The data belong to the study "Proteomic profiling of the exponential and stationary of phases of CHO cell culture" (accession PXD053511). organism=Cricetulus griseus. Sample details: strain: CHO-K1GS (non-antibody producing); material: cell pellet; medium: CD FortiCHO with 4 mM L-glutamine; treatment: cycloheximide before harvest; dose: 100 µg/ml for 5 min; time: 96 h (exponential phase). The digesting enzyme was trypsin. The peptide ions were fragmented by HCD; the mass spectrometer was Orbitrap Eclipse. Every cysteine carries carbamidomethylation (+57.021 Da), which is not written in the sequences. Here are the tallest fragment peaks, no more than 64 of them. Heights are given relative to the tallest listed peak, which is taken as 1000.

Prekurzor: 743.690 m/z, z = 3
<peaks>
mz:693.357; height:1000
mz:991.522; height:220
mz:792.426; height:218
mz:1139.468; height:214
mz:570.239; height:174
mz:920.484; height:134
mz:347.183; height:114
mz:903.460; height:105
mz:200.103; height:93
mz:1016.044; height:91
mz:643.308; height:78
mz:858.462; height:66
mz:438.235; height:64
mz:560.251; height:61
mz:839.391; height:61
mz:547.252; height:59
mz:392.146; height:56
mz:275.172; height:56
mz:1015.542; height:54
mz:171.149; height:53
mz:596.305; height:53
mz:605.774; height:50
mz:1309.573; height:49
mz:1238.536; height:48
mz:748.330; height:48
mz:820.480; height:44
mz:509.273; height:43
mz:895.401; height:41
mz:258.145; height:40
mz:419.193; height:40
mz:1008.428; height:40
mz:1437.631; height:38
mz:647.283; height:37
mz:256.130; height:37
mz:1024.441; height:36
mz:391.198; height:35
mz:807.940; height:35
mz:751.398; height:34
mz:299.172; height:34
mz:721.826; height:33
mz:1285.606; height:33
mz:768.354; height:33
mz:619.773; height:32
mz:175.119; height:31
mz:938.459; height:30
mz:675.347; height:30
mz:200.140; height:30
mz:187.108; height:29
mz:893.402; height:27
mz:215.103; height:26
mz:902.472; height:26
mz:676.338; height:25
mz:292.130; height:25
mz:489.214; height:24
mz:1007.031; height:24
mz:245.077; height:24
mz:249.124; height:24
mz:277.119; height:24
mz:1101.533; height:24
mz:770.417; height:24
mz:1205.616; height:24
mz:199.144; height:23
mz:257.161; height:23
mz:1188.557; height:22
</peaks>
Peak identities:
275.172	y2
438.235	y3
509.273	y4
596.305	y5
693.357	y6
347.183	y6^2+
792.426	y7
920.484	y8
991.522	y9
1205.616	y11
489.214	b4
560.251	b5
647.283	b6
748.330	b7
895.401	b8
1024.441	b9
1139.468	b10
570.239	b10^2+
1238.536	b11
619.773	b11^2+
1309.573	b12
1437.631	b13
257.161	y2-H2O
258.145	y2-NH3
675.347	y6-H2O
902.472	y8-H2O
903.460	y8-NH3
187.108	int DV-CO
200.103	int AQ
215.103	int DV
245.077	int ED
249.124	int TF
256.130	int PSA
277.119	int FE
292.130	int YQ
299.172	int VAQ
392.146	int FED
419.193	int PSAY
547.252	int PSAYQ
Sequence: MDKNASTFEDVAQVPSAYQK
Est. probability: 0.99
PTMs: none
Elemental formula: C96H149N25O34S
Monoisotopic mass: 2228.0419 Da
Explained intensity: 77%
Bonds covered: 15 of 19
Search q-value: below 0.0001
Source protein: Src substrate cortactin (Cttn, G3HQ69)
Residues: 317-336
Organism: Cricetulus griseus
Neutral mass: 2228.048 Da